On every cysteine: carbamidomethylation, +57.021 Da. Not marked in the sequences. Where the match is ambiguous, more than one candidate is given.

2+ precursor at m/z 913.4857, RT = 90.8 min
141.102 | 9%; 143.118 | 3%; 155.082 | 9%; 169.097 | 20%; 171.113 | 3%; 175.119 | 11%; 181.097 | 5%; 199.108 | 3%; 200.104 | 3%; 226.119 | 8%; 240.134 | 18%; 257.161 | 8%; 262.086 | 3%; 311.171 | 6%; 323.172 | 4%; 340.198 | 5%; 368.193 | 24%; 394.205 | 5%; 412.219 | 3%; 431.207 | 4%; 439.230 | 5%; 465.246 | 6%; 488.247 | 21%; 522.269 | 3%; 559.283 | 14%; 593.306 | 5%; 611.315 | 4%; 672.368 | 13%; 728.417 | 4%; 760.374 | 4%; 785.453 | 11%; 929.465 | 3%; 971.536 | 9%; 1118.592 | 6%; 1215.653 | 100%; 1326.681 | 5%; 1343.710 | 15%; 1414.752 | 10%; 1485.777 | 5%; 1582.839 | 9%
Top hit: ATAPAAQPFWILAPSER
Confidence in the match: 0.99
Alternatives: none found
Modified residues: none
Theoretical neutral mass: 1824.9523 Da
Precursor error: +2.5 ppm
Matched intensity: 89%
Backbone bonds with an ion: 12 of 16
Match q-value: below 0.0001
Precursor neutral mass: 1824.957 Da
Order not fixed by the main ion series: A1-A3, P14-E16
Ions assigned: 141.102 int(AP-28), 155.082 b2-18, 169.097 int(AP), 175.119 y1, 200.104 int(AQ), 226.119 b3-18, 240.134 int(APA), 311.171 int(APAA), 323.172 b4-18, 368.193 int(PAAQ), 394.205 b5-18, 412.219 b5, 431.207 int(PFW), 465.246 b6-18, 488.247 y4, 559.283 y5, 593.306 b7-18, 611.315 b7, 672.368 y6, 728.417 int(PFWILA), 785.453 y7, 971.536 y8, 1118.592 y9, 1215.653 y10, 1326.681 y11-17, 1343.710 y11, 1414.752 y12, 1485.777 y13, 1582.839 y14

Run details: Biological source: Microbacterium sp. The study examines the proteome of Microbacterium sp. HG3 exposed to 10 µM uranyl nitrate compared with unexposed control cultures. Samples were taken 30 min, 4 h and 24 h after exposure, and spectra were searched against a protein database derived from the strain's complete genome. Sample details: strain: HG3. Protein cleavage by trypsin. The spectra were recorded on Q Exactive HF.